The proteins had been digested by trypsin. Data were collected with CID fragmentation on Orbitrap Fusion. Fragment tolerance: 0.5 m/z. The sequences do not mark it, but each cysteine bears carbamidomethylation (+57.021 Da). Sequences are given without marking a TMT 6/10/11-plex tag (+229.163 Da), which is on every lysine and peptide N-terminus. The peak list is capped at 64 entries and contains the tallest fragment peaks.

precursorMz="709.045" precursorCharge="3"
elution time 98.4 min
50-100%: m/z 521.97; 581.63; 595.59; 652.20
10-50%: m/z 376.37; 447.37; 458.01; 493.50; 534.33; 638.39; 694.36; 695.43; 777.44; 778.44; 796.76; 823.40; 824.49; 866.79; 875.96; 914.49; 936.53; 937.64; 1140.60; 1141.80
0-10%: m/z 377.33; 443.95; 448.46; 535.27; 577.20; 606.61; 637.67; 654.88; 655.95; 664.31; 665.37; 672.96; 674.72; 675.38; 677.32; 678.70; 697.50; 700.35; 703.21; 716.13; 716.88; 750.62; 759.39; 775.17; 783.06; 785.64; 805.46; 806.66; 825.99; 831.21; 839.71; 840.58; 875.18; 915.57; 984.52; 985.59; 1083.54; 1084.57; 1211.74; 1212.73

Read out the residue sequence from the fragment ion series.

With m/z 709.045 and charge 3+, the precursor has a neutral mass of 2124.113 Da.

y series, reading in from the C-terminus, initial value water plus a proton (19.018):
y1 376.37: +357.35 = K(+229.16)
y2 447.37: +71.00 = A
y3 534.33: +86.96 = S
y4 694.36: +160.03 = C(+57.02)
y5 823.40: +129.04 = E
y6 936.53: +113.13 = L/I
y7 1083.54: +147.01 = F
y8 1140.60: +57.06 = G
y9 1211.74: +71.14 = A
Step from the last y ion to MH+: 913.38 = residues not identified by this step

Reading from the N-terminal end, the b series starts at a proton (1.007):
b 664.31: +663.30 = residues not identified by this step
b 777.44: +113.13 = L/I
b 914.49: +137.05 = H

So far the sequence reads (663.30 Da)LHAGFLECSAK, with masses in place of the unread parts. L is written for L/I.

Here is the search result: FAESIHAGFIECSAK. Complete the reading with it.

663.30 = (+229.16)-FAES (calculated 663.343)
Peptide mass: 2124.108 Da (calculated).

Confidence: 0.99
Explained peaks:
376.37 → y1
447.37 → y2
534.33 → y3
694.36 → y4
823.40 → y5
936.53 → y6
1083.54 → y7
1140.60 → y8
1211.74 → y9
664.31 → b4
777.44 → b5
914.49 → b6
458.01 → b6++
493.50 → b7++
521.97 → b8++
595.59 → b9++
652.20 → b10++
796.76 → b12++
677.32 → y4-NH3
805.46 → y5-H2O
759.39 → b5-H2O
448.46 → y2 iso1
535.27 → y3 iso1
665.37 → b4 iso1
695.43 → y4 iso1
778.44 → b5 iso1
824.49 → y5 iso1
915.57 → b6 iso1
937.64 → y6 iso1
1084.57 → y7 iso1
1212.73 → y9 iso1